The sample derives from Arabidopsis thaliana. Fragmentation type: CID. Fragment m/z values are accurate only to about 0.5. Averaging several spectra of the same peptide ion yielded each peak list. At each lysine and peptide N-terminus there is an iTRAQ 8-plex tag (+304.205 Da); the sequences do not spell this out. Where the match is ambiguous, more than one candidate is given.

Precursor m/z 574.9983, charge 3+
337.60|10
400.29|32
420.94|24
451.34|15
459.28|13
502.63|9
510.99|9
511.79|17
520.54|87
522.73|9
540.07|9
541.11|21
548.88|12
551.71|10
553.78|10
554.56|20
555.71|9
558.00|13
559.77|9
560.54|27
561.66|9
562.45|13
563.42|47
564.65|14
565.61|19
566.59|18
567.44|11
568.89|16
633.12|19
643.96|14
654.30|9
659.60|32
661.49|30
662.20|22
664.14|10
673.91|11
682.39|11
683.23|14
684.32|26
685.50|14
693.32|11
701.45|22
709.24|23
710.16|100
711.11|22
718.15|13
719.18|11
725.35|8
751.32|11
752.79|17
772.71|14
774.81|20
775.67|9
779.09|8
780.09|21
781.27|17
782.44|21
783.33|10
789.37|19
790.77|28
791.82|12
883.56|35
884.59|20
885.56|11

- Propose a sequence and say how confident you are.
  TYDRPTIIVANR
Reliability: confident, 99%

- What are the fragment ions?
  459.28: y4, 883.56: y8, 520.54: y9 2+, 659.60: y11 2+, 684.32: b3, 420.94: b4 2+, 633.12: b8 2+, 682.39: b9 2+, 718.15: b10 2+, 884.59: y8 isotope

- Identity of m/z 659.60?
  The peak at m/z 659.60 is the ion y11 2+, which here means the last 11 residues (YDRPTIIVANR), charge 2+.

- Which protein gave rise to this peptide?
  Alpha-glucan water dikinase 1, chloroplastic (GWD1, Q9SAC6), residues 968 to 979.